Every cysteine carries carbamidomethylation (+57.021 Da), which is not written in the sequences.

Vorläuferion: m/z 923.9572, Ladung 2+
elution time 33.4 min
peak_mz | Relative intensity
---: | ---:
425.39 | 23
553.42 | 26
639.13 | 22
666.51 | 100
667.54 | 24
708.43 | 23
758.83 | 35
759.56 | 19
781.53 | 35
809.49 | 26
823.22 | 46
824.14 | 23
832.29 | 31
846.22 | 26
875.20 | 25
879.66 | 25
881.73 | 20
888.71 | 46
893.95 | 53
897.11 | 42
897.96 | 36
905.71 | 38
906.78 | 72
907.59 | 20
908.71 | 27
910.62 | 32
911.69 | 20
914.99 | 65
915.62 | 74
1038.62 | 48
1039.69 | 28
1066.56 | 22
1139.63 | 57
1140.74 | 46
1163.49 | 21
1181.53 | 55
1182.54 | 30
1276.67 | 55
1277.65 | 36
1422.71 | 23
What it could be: {"IAEQEHTQEDLQHLR": "very high"}
Modified residues: none
Chemical formula: C77H123N25O28
Theoretical neutral mass: 1845.8969 Da
Error: +1.6 ppm
Backbone bonds with an ion: 9 of 14
Organism: Mus musculus
Annotation:
y3	425.39
y4	553.42
y5	666.51
y6	781.53
y7	910.62
y8	1038.62
y9	1139.63
y10	1276.67
y10 2+	639.13
y13 2+	832.29
b6	708.43
b7	809.49
b9	1066.56
b10	1181.53
b12	1422.71
b10-H2O	1163.49
precursor-H2O 2+	914.99
y5 M+1	667.54
y7 M+1	911.69
y8 M+1	1039.69
y9 M+1	1140.74
b10 M+1	1182.54
y10 M+1	1277.65

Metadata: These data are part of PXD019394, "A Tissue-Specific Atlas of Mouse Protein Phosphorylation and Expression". The specimen is from Mus musculus. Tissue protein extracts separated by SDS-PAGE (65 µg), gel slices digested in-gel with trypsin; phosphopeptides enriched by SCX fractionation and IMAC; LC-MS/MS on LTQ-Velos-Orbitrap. Conditions of this sample: run type: fraction series; material: brain; extract: whole proteome, in-gel tryptic digest; fraction: 1. The digesting enzyme was trypsin. Fragmentation was done with CID. Fragment m/z values are accurate only to about 0.5.